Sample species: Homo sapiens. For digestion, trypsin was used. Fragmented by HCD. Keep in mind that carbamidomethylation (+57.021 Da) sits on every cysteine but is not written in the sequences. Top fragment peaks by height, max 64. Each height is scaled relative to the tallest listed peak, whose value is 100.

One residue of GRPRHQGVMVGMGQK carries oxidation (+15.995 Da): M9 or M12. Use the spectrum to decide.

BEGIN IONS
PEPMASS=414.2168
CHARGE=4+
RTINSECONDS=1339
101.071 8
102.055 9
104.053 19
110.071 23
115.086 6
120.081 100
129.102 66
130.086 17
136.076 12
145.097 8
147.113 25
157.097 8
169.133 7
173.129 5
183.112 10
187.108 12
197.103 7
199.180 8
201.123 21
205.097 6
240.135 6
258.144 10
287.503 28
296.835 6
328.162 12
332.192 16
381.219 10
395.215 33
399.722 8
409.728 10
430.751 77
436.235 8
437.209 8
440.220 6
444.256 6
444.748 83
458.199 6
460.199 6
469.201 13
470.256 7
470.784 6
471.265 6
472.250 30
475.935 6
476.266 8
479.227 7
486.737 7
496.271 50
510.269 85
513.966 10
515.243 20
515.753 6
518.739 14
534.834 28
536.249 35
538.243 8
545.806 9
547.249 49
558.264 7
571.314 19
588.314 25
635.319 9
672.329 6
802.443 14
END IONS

M12 is the site: GRPRHQGVMVGM(ox)GQK. There is a fit between b9 2+ at 510.269, y5 at 536.249 and b11 2+ at 588.314 and M12, and none between b9 2+ at 510.269, y5 at 536.249 and b11 2+ at 588.314 and M9.

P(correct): 99%
Ions assigned: 101.071 (Imm-Q) | 104.053 (Imm-M) | 110.071 (Imm-H) | 129.102 (y1-H2O) | 130.086 (y1-NH3) | 147.113 (y1) | 197.103 (b2-NH3) | 258.144 (y2-NH3) | 296.835 (b8 3+) | 332.192 (y3) | 395.215 (b7 2+) | 436.235 (b8-NH3 2+) | 444.748 (b8 2+) | 472.250 (y5-CH4SO) | 479.227 (y4) | 510.269 (b9 2+) | 536.249 (y5) | 588.314 (b11 2+) | 635.319 (y6)